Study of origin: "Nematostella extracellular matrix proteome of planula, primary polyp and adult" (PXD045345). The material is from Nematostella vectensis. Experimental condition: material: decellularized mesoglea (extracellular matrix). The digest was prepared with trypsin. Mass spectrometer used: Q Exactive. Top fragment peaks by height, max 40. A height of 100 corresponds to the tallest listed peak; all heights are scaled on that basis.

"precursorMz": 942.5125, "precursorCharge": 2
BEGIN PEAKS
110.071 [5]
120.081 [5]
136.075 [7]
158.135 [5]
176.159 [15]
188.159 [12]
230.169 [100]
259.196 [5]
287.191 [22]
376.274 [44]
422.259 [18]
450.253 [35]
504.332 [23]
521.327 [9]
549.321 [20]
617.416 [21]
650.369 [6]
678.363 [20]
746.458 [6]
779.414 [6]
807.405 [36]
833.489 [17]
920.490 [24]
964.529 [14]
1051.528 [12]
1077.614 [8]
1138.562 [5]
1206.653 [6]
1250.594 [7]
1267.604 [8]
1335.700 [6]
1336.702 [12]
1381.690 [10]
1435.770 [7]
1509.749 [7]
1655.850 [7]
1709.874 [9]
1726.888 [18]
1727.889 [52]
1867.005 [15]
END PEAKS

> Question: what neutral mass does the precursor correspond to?
The calculation (m/z − 1.00728) × 2 returns 1883.010 Da.

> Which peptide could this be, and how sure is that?
(tmt)-GYVEELMSELQK(tmt) 0.99

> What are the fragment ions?
- y1, 376.274
- y2, 504.332
- y3, 617.416
- y4, 746.458
- y5, 833.489
- y6, 964.529
- y7, 1077.614
- y8, 1206.653
- y9, 1335.700
- b1, 287.191
- b2, 450.253
- b3, 549.321
- b4, 678.363
- b5, 807.405
- b6, 920.490
- b7, 1051.528
- b8, 1138.562
- b9, 1267.604
- a1, 259.196
- a2, 422.259
- a3, 521.327
- a4, 650.369
- a5, 779.414
- Y immonium, 136.075
- tag ion, 230.169

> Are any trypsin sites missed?
No, none.